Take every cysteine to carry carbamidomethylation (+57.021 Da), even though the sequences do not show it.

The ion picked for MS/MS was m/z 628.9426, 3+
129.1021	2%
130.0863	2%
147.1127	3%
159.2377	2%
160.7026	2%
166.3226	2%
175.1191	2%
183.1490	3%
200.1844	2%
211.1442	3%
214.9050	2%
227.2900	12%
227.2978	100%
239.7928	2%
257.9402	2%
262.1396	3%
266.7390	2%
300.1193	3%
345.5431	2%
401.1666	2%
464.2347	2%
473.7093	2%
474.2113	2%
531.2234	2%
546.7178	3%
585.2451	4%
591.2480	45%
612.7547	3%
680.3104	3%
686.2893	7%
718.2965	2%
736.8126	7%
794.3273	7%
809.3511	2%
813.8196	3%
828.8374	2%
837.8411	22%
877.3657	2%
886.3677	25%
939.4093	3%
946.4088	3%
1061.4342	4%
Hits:
* IPSDTFYDHEDTTTDK (0.99)
Mods: none; Error: -0.1 ppm; Share of listed intensity explained: 54%; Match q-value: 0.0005; From protein: Dystroglycan 1 (DAG1, Q14118); Protein positions: 518-533; Taxon: Homo sapiens; Observed mass: 1883.806 Da; Residues the ladder does not order: D11-T12
Interpreted peaks:
m/z 147.1127: y1
m/z 262.1396: y2
m/z 464.2347: y4
m/z 680.3104: y6
m/z 809.3511: y7
m/z 946.4088: y8
m/z 473.7093: y8^2
m/z 1061.4342: y9
m/z 531.2234: y9^2
m/z 612.7547: y10^2
m/z 686.2893: y11^2
m/z 736.8126: y12^2
m/z 794.3273: y13^2
m/z 837.8411: y14^2
m/z 886.3677: y15^2
m/z 591.2480: y15^3
m/z 211.1442: b2
m/z 939.4093: b8
m/z 129.1021: y1-H2O
m/z 130.0863: y1-NH3
m/z 828.8374: y14-H2O^2
m/z 877.3657: y15-H2O^2
m/z 183.1490: a2
m/z 300.1193: int(PSD)
m/z 401.1666: int(PSDT)
m/z 474.2113: y8^2 M+1

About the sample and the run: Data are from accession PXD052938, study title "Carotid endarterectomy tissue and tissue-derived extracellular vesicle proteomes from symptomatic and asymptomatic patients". The sample comes from Homo sapiens. Peptides were generated by digestion with trypsin. Measured on Orbitrap Exploris 480 (HCD).